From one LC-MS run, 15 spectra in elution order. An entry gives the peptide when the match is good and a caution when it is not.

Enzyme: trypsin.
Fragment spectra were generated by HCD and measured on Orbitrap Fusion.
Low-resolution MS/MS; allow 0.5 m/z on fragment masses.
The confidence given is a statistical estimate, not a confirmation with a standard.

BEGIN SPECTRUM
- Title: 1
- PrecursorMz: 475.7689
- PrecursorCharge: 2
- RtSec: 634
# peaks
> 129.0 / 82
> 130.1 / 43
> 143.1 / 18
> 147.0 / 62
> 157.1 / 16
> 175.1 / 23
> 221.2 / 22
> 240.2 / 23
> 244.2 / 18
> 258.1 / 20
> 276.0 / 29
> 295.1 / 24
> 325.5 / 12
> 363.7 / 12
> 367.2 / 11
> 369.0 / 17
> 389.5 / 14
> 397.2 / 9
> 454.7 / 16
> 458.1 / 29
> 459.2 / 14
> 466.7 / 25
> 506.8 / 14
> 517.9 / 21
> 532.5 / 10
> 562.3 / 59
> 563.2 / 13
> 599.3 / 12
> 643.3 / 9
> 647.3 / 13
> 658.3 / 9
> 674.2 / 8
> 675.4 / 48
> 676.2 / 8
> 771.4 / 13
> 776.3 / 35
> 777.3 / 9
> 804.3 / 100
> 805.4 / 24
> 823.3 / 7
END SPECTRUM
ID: RLYELEK
Confidence in the match: 70%
Precursor neutral mass: 949.523 Da
Peaks accounted for:
804.3  b6
129.0  a1
147.0  y1
562.3  b4
675.4  b5
276.0  y2
466.7  precursor-18^2+
805.4  b6 iso1
258.1  y2-18
563.2  b4 iso1
658.3  b5-17
676.2  b5 iso1

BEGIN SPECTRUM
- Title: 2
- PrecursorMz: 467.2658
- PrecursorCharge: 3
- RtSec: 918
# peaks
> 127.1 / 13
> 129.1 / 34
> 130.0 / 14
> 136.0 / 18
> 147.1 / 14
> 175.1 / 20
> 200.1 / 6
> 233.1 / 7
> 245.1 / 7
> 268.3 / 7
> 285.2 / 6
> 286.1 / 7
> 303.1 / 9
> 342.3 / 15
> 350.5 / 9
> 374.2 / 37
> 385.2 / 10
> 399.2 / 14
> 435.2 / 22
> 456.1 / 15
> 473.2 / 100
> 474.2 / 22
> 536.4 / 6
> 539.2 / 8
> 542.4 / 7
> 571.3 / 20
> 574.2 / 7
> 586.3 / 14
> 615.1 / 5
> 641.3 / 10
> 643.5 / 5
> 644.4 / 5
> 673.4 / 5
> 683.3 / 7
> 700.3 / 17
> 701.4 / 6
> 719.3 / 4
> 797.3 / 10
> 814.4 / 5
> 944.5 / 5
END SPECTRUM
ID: KGK[+43.0058]VPM[+15.9949]NIVAQR
Confidence in the match: 65%
Competing matches: K[+43.0058]GKVPM[+15.9949]NIVAQR 15%; [+43.0058]-KGKVPM[+15.9949]NIVAQR 5%
Same sequence; the site is what is uncertain.
Precursor neutral mass: 1398.776 Da
Peaks accounted for (first sequence):
473.2  y4
374.2  y3
474.2  y4 iso1
175.1  y1
700.3  b6 or y6
456.1  b4 or y4-17
586.3  y5
797.3  b7-17
303.1  y2
350.5  y6^2+ or b6^2+
286.1  y2-17
285.2  y2-18
814.4  b7
944.5  y8

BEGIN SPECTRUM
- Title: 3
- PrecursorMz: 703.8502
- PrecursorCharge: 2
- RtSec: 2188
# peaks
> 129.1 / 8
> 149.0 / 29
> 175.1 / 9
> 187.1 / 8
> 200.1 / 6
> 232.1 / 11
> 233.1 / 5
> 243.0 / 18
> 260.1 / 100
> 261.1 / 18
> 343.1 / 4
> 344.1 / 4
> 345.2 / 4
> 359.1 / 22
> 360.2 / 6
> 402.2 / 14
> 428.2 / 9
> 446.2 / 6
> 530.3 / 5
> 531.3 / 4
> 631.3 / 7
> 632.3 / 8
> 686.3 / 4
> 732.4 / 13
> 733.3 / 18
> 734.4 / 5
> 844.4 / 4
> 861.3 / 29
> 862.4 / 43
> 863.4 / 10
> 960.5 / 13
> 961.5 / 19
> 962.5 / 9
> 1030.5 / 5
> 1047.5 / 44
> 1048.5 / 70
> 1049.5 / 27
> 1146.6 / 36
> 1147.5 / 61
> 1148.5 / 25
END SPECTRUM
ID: MQVSVETTQ[+0.9840]GLGR
Confidence in the match: 95%
Precursor neutral mass: 1405.686 Da; Order taken from the database: M1-Q2, T8-Q9, L11-G12
Peaks accounted for:
260.1  b2
1048.5  y10
1147.5  y11
862.4  y8
1049.5  y10 iso1
1148.5  y11 iso1
359.1  b3
961.5  y9
243.0  b2-17
733.3  y7
402.2  y4
232.1  y2 or a2
863.4  y8 iso1
428.2  b4-18
175.1  y1
962.5  y9 iso1
632.3  y6
360.2  b3 iso1
446.2  b4
1030.5  y10-18
734.4  y7 iso1
345.2  y3
844.4  y8-18

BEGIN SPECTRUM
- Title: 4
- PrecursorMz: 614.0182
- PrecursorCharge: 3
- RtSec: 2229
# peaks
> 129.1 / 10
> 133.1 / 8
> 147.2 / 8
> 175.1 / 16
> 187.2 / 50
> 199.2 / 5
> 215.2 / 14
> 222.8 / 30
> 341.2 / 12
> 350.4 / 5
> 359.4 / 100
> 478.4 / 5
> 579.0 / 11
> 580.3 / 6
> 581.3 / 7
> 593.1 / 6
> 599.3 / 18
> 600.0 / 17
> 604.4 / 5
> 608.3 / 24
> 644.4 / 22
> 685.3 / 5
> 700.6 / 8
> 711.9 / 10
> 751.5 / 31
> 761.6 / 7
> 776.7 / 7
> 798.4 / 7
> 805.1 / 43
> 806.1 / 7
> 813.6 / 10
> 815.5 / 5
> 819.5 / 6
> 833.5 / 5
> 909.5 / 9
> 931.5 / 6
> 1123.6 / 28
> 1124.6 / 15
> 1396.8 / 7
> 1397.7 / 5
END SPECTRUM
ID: no reliable match
Precursor neutral mass: 1839.033 Da

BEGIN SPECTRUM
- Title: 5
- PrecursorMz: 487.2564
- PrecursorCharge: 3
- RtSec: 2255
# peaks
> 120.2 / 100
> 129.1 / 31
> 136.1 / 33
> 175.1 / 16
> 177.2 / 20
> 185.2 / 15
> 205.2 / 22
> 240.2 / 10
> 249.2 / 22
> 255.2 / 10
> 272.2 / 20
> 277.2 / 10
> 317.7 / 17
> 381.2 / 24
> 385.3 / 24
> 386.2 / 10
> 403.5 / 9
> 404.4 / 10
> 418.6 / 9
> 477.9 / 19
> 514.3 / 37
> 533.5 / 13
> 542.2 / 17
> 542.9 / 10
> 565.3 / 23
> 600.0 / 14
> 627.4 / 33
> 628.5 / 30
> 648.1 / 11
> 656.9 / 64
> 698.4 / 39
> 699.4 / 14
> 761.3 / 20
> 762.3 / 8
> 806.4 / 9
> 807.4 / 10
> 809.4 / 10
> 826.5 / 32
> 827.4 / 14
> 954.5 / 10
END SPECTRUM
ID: FGGN[+0.9840]EKQALELPR
Confidence in the match: 95%
Precursor neutral mass: 1458.747 Da; Order taken from the database: none
Peaks accounted for:
120.2  imm(F)
656.9  y12^2+
698.4  y6
514.3  y4
627.4  y5
826.5  y7
385.3  y3
205.2  b2
272.2  y2
177.2  a2
477.9  y8^2+
542.2  y9^2+
317.7  b6^2+
175.1  y1
699.4  y6 iso1
827.4  y7 iso1
600.0  y10^2+
533.5  y9-18^2+
648.1  y12-18^2+
255.2  y2-17
954.5  y8

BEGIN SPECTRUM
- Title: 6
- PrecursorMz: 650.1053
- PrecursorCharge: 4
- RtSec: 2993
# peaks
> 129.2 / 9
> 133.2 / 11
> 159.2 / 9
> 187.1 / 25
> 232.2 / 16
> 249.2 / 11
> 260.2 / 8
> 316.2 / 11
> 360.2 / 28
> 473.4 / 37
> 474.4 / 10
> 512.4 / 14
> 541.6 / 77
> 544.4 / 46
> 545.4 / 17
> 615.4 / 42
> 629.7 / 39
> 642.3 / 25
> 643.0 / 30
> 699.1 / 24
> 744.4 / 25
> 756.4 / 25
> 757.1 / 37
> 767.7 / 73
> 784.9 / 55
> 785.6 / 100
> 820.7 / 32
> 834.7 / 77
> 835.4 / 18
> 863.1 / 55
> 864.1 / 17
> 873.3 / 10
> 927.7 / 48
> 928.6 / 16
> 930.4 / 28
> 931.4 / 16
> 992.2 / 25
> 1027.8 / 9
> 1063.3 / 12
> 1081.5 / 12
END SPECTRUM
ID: [+42.0106]-RVVINKDTTTIIDGVGEEAAIQGR
Confidence in the match: 15%
Competing matches: RVVINK[+42.0106]DTTTIIDGVGEEAAIQGR 10%
Same sequence; the site is what is uncertain.
Precursor neutral mass: 2596.392 Da
Peaks accounted for (first sequence):
834.7  b15^2+
767.7  y22^3+
784.9  b14^2+
863.1  b16^2+
927.7  b17^2+
544.4  y5
615.4  y6
473.4  y4
360.2  y3
930.4  y9
642.3  b11^2+
744.4  y7
992.2  b18^2+
699.1  b12^2+
545.4  y5 iso1
232.2  y2
931.4  y9 iso1
1063.3  b20^2+
474.4  y4 iso1
873.3  y8
1027.8  b19^2+

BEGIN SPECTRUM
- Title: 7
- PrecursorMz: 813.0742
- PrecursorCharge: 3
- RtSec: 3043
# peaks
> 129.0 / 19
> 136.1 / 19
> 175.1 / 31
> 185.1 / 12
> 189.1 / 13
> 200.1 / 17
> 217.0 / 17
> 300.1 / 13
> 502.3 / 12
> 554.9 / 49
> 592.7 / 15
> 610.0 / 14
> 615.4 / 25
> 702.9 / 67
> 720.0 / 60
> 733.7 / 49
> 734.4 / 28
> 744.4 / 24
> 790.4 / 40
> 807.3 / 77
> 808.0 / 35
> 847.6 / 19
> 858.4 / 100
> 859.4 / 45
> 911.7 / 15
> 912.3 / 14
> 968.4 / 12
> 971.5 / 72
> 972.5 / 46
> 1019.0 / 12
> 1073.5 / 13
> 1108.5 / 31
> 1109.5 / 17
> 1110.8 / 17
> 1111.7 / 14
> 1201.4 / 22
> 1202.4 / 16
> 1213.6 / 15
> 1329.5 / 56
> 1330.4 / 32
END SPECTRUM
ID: SEN[+0.9840]GYRTYTQQHLNELTLLR
Confidence in the match: 98%
Precursor neutral mass: 2436.201 Da; Order taken from the database: S1-E2, G4-T9
Peaks accounted for:
858.4  y7
807.3  precursor-18^3+
971.5  y8
702.9  y17^3+
1329.5  b11
733.7  b12^2+ or y12^2+
554.9  y9^2+
972.5  y8 iso1
859.4  y7 iso1
790.4  b13^2+
1330.4  b11 iso1
1108.5  y9
175.1  y1
615.4  y5
744.4  y6
1201.4  b10
847.6  b14^2+
136.1  imm(Y)
217.0  b2
1109.5  y9 iso1
1110.8  y18^2+
1202.4  b10 iso1
911.7  b15^2+
592.7  b10-17^2+ or b10-18^2+
610.0  y10-18^2+
189.1  a2
1073.5  b9
968.4  b16^2+
1019.0  b17^2+
502.3  y4

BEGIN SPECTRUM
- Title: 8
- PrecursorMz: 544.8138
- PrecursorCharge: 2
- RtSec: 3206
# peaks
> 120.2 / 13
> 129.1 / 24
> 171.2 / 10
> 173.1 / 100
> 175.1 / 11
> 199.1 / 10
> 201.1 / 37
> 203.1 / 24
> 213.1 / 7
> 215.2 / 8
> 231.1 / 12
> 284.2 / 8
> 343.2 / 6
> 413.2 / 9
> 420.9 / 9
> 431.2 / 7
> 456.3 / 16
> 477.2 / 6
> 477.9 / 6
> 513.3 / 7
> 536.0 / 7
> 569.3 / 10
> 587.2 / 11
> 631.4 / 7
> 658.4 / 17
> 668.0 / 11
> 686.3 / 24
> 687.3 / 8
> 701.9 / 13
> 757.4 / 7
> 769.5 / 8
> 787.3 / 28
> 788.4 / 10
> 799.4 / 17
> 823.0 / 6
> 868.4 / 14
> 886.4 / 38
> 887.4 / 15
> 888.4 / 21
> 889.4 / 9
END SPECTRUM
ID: SLTEIKDVLA
Confidence in the match: 75%
Precursor neutral mass: 1087.613 Da
Peaks accounted for:
173.1  a2
886.4  b8
201.1  b2
787.3  b7 or y7
203.1  y2
888.4  y8
658.4  y6
887.4  b8 iso1
868.4  b8-18
413.2  b4-18
889.4  y8 iso1
431.2  b4

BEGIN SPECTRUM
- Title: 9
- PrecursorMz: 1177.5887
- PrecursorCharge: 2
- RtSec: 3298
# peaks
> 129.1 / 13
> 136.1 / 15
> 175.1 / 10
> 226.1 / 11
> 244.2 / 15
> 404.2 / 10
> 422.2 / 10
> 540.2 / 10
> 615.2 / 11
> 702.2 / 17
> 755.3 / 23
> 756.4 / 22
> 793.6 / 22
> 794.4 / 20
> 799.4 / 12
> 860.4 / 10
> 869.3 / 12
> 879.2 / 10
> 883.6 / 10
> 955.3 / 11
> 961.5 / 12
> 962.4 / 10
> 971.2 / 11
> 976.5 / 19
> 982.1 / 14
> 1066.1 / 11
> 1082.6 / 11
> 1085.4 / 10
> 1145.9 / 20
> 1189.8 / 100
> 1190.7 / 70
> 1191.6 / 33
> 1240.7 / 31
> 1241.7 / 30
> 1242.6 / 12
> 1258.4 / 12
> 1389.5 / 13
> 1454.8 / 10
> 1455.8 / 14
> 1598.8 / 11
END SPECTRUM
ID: GGGRPDMAQ[+0.9840]AGGTDAAALPAALASVK
Confidence in the match: 50%
Precursor neutral mass: 2353.163 Da
Peaks accounted for:
982.1  b11-17
129.1  y1-18
869.3  y9
1598.8  b18
1082.6  y12
971.2  a11
540.2  b6
404.2  y4

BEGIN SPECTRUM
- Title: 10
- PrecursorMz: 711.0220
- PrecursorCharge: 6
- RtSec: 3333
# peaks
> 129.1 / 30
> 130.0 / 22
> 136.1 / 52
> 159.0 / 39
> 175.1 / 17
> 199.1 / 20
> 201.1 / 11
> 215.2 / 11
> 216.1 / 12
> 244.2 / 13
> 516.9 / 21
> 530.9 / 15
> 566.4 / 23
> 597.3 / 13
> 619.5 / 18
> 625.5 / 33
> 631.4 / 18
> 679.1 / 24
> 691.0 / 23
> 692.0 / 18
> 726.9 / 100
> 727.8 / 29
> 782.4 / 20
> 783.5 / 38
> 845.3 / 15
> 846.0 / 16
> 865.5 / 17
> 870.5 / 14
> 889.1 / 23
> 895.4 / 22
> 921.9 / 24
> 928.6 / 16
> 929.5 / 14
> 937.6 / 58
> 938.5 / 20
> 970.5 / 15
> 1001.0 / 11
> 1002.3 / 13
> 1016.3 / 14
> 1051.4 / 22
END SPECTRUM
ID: AGSPVHREILYNDIYNWDNEPSTNTLEVHIHNLRDK selected as M+1
Confidence in the match: 85%
Precursor neutral mass: 4260.088 Da (M+1 peak); Order taken from the database: A1-G2, P4-L10, Y11-D13, Y15-N16, W17-N19, S22-L26, H31-K36
Peaks accounted for:
726.9  b13^2+
937.6  y16^2+
136.1  imm(Y)
159.0  imm(W)
783.5  b14^2+
129.1  b2
921.9  b16^2+
889.1  y15^2+
566.4  y9^2+
895.4  y7
516.9  y8^2+
782.4  y6
530.9  b10^2+
1002.3  y17^2+
244.2  y2-18
216.1  b3
1001.0  b26^3+

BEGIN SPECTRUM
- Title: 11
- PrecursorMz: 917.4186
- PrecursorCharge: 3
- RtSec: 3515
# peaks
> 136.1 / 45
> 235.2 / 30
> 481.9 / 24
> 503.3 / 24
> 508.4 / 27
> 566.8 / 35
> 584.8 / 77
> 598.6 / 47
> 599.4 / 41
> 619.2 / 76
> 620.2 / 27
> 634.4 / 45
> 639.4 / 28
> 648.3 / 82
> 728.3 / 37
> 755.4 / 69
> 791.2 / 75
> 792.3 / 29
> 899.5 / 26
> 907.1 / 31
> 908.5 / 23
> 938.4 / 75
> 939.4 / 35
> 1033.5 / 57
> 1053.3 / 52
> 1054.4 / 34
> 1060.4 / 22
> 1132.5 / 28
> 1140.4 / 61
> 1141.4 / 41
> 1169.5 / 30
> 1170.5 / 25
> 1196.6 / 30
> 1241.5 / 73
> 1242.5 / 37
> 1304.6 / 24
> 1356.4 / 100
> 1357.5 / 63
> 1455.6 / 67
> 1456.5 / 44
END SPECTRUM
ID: RADKEGAASFYVVDTSDFGN[+0.9840]SGNWR
Confidence in the match: 80%
Competing matches: RADKEGAASFYVVDTSDFGNSGN[+0.9840]WR 5%
Same sequence; the site is what is uncertain.
Precursor neutral mass: 2749.234 Da
Peaks accounted for (first sequence):
1356.4  y12
648.3  b12^2+
619.2  y5
791.2  y7
938.4  y8
1241.5  y11
755.4  b14^2+
1455.6  y13
1357.5  y12 iso1
1140.4  y10
1033.5  b10
1053.3  y9
136.1  imm(Y)
1456.5  y13 iso1
1141.4  y10 iso1
1242.5  y11 iso1
728.3  b7 or y13^2+
566.8  b16^3+
939.4  y8 iso1
1054.4  y9 iso1
907.1  b17^2+
1196.6  b11
792.3  y7 iso1
639.4  b12-18^2+ or b6-18
620.2  y5 iso1
508.4  b10-18^2+

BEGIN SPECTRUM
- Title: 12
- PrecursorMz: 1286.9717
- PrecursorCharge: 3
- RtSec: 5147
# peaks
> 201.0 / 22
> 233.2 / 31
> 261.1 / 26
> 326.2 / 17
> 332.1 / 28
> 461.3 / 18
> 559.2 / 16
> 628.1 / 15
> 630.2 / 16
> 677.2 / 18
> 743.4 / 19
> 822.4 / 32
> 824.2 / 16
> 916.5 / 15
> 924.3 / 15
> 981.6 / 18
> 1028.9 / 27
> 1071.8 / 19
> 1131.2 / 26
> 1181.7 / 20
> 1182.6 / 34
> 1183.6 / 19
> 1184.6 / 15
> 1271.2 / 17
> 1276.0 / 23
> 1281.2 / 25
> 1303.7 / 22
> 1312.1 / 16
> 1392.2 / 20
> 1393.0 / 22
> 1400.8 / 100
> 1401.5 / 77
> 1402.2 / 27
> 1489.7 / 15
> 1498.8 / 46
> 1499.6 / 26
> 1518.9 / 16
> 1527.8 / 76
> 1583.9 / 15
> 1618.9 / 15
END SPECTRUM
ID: FLAETDQGPVPVEITAVEDDHVVVDGNHMLAGQNLK selected as M+1
Confidence in the match: 85%
Precursor neutral mass: 3857.893 Da (M+1 peak); Order taken from the database: F1-L2, T5-D6, Q7-G8, P9-V10, P11-I14, A16-E18, D19-V24, G26-M29, G32-K36
Peaks accounted for:
1400.8  y26^2+
1498.8  y28^2+
1182.6  y11
233.2  a2
332.1  b3
1131.2  y21^2+
261.1  b2
1281.2  b24^2+
1181.7  y22^2+
1392.2  y26-17^2+ or y26-18^2+
1183.6  y11 iso1
743.4  y7
677.2  b6
461.3  b4
981.6  y18^2+
559.2  y5
630.2  y6
1489.7  y28-18^2+

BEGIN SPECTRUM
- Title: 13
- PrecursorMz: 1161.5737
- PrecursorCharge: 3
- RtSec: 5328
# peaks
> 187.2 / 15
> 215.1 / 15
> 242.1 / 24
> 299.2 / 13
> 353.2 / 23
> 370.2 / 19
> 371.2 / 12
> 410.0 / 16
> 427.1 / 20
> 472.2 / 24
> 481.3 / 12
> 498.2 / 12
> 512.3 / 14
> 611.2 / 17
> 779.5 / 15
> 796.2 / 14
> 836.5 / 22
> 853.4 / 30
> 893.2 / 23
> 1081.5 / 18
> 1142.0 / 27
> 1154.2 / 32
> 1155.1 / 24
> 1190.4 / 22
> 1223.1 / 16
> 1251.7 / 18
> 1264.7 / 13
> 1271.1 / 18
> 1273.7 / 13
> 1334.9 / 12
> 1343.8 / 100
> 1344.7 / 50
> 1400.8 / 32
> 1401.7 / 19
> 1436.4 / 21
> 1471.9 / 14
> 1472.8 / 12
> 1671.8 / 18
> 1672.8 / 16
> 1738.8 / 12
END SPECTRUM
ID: LQQGLAAN[+0.9840]PSGYGPLTELPDWSFADGRPAPPMK
Confidence in the match: 75%
Competing matches: LQQ[+0.9840]GLAANPSGYGPLTELPDWSFADGRPAPPMK 5%; LQQGLAANPSGYGPLTELPDWSFADGRPAPPMK selected as M+1 5%
Protein's organism: Mus musculus; Precursor neutral mass: 3481.699 Da
Peaks accounted for (first sequence):
1343.8  y25^2+
1400.8  y26^2+
853.4  y8
1142.0  y21^2+
242.1  b2
472.2  y4
353.2  b3-17
893.2  y16^2+
836.5  y15^2+ or y8-17
427.1  b4
370.2  b3
1671.8  y15
1251.7  y23^2+
1081.5  y31^3+
611.2  b6
1672.8  y15 iso1
1223.1  y22^2+ or b23^2+
779.5  y7-17 or b8-18
512.3  a5
1273.7  y12

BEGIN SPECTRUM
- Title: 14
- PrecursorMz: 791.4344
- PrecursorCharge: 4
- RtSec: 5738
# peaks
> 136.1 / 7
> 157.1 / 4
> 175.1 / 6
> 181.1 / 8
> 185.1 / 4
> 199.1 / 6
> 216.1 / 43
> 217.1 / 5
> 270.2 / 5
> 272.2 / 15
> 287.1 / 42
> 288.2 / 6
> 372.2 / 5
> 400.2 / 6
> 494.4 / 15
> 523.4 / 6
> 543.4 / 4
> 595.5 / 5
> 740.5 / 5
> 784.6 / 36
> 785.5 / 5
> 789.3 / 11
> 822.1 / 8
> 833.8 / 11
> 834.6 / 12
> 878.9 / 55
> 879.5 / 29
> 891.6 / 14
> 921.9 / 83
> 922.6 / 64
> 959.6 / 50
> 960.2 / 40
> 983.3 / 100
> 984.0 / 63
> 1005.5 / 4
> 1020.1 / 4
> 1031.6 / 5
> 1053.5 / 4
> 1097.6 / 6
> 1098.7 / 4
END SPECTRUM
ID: SQAIEGLVK[+42.0106]ANDIDVPAALIDSEIDVLRR
Confidence in the match: 55%
Precursor neutral mass: 3161.708 Da
Peaks accounted for:
983.3  y27^3+
921.9  y25^3+
878.9  y24^3+
959.6  y26^3+
216.1  b2
287.1  b3
784.6  y14^2+
272.2  y4^2+
494.4  y8^2+
891.6  y16^2+
789.3  y21^3+ or b15-18^2+
833.8  y15^2+
822.1  y22^3+
523.4  y14^3+
175.1  y1
199.1  b2-17
400.2  b4
372.2  a4
270.2  b3-17
543.4  y4
157.1  y1-18
1053.5  y19-18^2+
1005.5  y18^2+

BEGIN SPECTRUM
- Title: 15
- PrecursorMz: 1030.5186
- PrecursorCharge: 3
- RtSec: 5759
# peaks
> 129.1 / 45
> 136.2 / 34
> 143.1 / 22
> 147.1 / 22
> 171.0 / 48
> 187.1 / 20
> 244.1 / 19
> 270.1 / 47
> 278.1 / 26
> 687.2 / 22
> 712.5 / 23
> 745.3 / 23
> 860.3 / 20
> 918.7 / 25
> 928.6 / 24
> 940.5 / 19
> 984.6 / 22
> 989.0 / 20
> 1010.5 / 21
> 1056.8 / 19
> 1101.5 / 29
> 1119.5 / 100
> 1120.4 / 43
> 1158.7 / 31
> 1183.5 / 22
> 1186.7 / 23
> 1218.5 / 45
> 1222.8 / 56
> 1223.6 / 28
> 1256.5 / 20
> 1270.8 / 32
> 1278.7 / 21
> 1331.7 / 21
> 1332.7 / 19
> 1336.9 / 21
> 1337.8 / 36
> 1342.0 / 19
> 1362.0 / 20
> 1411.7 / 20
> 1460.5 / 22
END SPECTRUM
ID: VAVFTQGAN[+0.9840]AEAAKAAGAELVGMEDLADQIK
Confidence in the match: 50%
Precursor neutral mass: 3088.534 Da
Peaks accounted for:
1119.5  y10
1222.8  y25^2+
171.0  b2
270.1  b3
129.1  y1-18
1218.5  y11
1120.4  y10 iso1
1158.7  y23^2+
1101.5  y22^2+ or y10-18
1460.5  y13 or y29^2+
147.1  y1
143.1  a2
687.2  y6
1336.9  y27^2+
1331.7  y12
1332.7  y12 iso1